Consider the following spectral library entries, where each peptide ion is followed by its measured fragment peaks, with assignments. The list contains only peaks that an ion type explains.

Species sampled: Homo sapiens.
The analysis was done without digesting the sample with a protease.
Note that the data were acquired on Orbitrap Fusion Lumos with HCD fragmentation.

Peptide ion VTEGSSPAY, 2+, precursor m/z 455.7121
182.0811: 1000 (y1)
136.0757: 586 (imm Y)
543.2405: 273 (b6-H2O)
350.1706: 201 (y3)
173.1286: 148 (a2)
169.0970: 147 (int. PA)
561.2520: 116 (b6)
201.1232: 111 (b2)
253.1180: 94 (y2)
288.1190: 72 (int. TEG)
141.1024: 71 (int. PA-CO)
231.0976: 59 (int. TE)
183.1127: 59 (b2-H2O)
437.2047: 59 (y4)
185.0916: 57 (int. SP)
256.1290: 56 (int. SPA)
711.3313: 46 (b8-H2O)
387.1878: 42 (b4)
Match confidence: confident

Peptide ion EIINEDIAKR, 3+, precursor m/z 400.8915
602.3625: 1000 (y5)
423.2276: 781 (y7++)
845.4482: 699 (y7)
215.1391: 687 (a2)
731.4053: 666 (y6)
487.3353: 594 (y4)
374.2511: 590 (y3)
357.2006: 392 (y6-H2O++)
414.7143: 354 (y7-NH3++)
175.1191: 344 (y1)
366.2054: 257 (y6++)
244.0929: 238 (int. NE)
479.7695: 222 (y8++)
216.0979: 206 (int. NE-CO)
228.1344: 200 (int. IN)
828.4221: 197 (y7-NH3)
359.1195: 166 (int. NED)
Match confidence: confident

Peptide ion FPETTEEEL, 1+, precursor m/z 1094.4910
328.1498: 1000 (int. PET)
227.1028: 840 (int. PE)
310.1393: 793 (int. PET-H2O)
687.2913: 776 (b6-H2O)
245.1282: 658 (b2)
374.1710: 557 (b3)
834.3533: 530 (b7)
217.1335: 522 (a2)
475.2192: 479 (b4)
705.3098: 428 (b6)
457.2080: 403 (b4-H2O)
963.3907: 397 (b8)
231.0975: 375 (int. ET)
120.0810: 305 (imm F)
259.0932: 280 (int. EE)
677.3141: 275 (a6)
947.4183: 245 (y8)
1076.4749: 239 (p-H2O)
429.1988: 220 (int. PETT)
806.3564: 216 (a7)
929.4140: 213 (y8-H2O)
576.2682: 209 (b5)
241.0820: 199 (int. EE-H2O)
360.1406: 195 (int. TEE)
461.1881: 192 (int. ETTE)
Match confidence: confident

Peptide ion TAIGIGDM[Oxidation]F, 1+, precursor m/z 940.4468
343.1971: 1000 (b4)
320.0907: 839 (int. GDM[Oxidation])
313.1214: 793 (y2)
325.1865: 380 (b4-H2O)
655.2751: 345 (y6)
173.0921: 293 (b2)
421.1715: 289 (y4-CH4SO)
485.1708: 289 (y4)
263.0694: 275 (int. DM[Oxidation])
704.3633: 234 (y7-CH4SO)
598.2561: 234 (y5)
249.1232: 232 (y2-CH4SO)
428.1495: 232 (y3)
343.1615: 213 (int. GIGD)
286.1761: 209 (b3)
591.2776: 202 (y6-CH4SO)
534.2551: 165 (y5-CH4SO)
145.0972: 163 (a2)
315.2021: 155 (a4)
637.2688: 155 (y6-H2O)
364.1502: 152 (y3-CH4SO)
120.0807: 146 (imm F)
Match confidence: confident

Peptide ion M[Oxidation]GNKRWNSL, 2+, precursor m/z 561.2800
529.2806: 1000 (p-CH4SO++)
552.7678: 150 (p-NH3++)
552.2697: 107 (p-H2O++)
219.1342: 84 (y2)
675.3573: 83 (y5)
495.7308: 73 (b8++)
452.2155: 68 (b7++)
803.4570: 63 (y6)
974.5208: 56 (y8)
205.0641: 45 (b2)
Match confidence: confident

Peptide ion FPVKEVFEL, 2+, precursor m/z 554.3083
120.0809: 1000 (imm F)
243.1340: 598 (y2-H2O)
132.1020: 570 (y1)
700.4028: 479 (b6)
847.4708: 447 (b7)
976.5143: 437 (b8)
480.7740: 375 (y8++)
863.4883: 252 (y7)
197.1285: 201 (int. PV)
217.1337: 193 (a2)
277.1184: 187 (int. FE)
960.5411: 181 (y8)
764.4200: 172 (y6)
245.1284: 166 (b2)
471.7689: 126 (y8-H2O++)
249.1233: 96 (int. FE-CO)
672.4075: 95 (a6)
488.7608: 90 (b8++)
169.1336: 88 (int. PV-CO)
601.3333: 87 (b5)
Match confidence: confident